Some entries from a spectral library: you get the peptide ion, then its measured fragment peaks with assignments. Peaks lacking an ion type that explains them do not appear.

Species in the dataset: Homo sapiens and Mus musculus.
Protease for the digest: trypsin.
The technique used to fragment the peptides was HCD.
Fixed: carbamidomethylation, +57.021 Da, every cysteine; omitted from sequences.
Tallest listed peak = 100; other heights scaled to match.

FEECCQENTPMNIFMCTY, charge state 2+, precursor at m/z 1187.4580
101.071 [22] "Q immonium"
104.053 [24] "M immonium"
120.081 [84] "F immonium"
133.043 [80] "C(cam) immonium"
136.076 [44] "Y immonium"
182.081 [28] "y1"
249.123 [25] "a2"
265.118 [38] "y2-H2O"
277.118 [44] "b2"
283.129 [63] "y2"
343.144 [81] "internal PMN"
375.201 [17] "internal NIF"
393.126 [24] "internal MCT"
406.160 [32] "b3"
425.148 [27] "y3-H2O"
439.146 [56] "internal FMC"
443.160 [100] "y3"
449.125 [22] "internal CCQ"
456.230 [54] "internal PMNI"
566.192 [17] "b4"
574.198 [18] "y4"
578.170 [19] "internal ECCQ"
603.293 [40] "internal PMNIF"
734.335 [21] "internal PMNIFM"
854.277 [19] "b6"
983.323 [35] "b7"
1176.488 [27] "y9"
1180.404 [24] "b9-H2O"
1181.387 [26] "b9-NH3"
1198.412 [43] "b9"
Confidence in the match: near certain